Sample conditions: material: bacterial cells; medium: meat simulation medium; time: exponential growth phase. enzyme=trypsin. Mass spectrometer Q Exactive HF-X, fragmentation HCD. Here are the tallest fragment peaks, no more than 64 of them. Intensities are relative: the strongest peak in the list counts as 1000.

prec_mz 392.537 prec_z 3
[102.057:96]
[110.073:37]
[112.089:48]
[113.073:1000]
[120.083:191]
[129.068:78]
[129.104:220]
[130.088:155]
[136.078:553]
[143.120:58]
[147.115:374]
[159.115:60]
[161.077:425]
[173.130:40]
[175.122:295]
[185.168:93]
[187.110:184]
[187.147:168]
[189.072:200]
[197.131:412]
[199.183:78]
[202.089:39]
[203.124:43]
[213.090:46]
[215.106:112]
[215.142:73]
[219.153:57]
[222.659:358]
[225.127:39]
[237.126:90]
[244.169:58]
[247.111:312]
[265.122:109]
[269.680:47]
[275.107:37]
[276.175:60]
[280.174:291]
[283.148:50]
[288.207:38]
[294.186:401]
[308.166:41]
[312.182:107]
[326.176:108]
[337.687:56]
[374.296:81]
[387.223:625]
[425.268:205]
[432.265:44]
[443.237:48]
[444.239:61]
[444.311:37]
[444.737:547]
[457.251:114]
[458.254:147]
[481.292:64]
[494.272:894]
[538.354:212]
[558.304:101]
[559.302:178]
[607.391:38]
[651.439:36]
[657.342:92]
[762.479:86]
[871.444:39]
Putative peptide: GMVDVDDLRR, 99%
Mods: none; Elemental formula: C47H82N16O17S; Calculated mass: 1174.5765 Da; Intensity explained: 36%; Cleavages seen: 7 of 9; Source protein: Probable glycine dehydrogenase (decarboxylating) subunit 2 (gcvPB, A0A2X0QD22); Protein's organism: Brochothrix thermosphacta; Observed mass: 1174.589 Da
Identified fragments: y8++ = 494.272, y6++ = 387.223, y7++ = 444.737, a2 = 161.077, y3++ = 222.659, y1 = 175.122, y4++ = 280.174, b2 = 189.072, y5-NH3 = 657.342, y5++ = 337.687, imm R-NH3 = 112.089, y7-NH3 = 871.444, y3 = 444.311